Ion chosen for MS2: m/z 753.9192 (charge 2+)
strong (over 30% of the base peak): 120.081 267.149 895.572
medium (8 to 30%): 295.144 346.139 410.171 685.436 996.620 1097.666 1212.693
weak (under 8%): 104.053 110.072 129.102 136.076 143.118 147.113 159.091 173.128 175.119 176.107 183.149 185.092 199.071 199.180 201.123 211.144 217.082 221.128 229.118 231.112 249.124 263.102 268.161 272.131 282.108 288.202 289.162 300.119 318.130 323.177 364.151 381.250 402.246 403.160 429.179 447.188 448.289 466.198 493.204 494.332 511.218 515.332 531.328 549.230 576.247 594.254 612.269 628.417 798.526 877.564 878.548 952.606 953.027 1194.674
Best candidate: FFDTTPLGLILNR
Assignment confidence: 0.99
Competing matches: none close
Mods: none
Precursor error: -0.2 ppm
Share of listed intensity explained: 83%
Cleavages seen: 11 of 12
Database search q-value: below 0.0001
Protein: ATP-binding cassette sub-family C member 9 (Abcc9, P70170)
Annotated peaks: 120.081: immonium F, 175.119: y1, 183.149: int PL-CO, 199.071: int DT-H2O, 211.144: int PL, 217.082: int DT, 263.102: int FD, 267.149: a2, 289.162: y2, 295.144: b2, 300.119: int DTT-H2O, 318.130: int DTT, 346.139: int FDT-H2O, 364.151: int FDT, 381.250: int PLGL, 402.246: y3, 410.171: b3, 448.289: y8(2+), 493.204: b4-H2O, 494.332: int PLGLI, 511.218: b4, 515.332: y4, 594.254: b5-H2O, 612.269: b5, 628.417: y5, 685.436: y6, 798.526: y7, 878.548: y8-NH3, 895.572: y8, 996.620: y9, 1097.666: y10, 1194.674: y11-H2O, 1212.693: y11

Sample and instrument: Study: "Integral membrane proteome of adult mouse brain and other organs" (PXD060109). Sampled organism(s): Mus musculus. Protease for the digest: trypsin.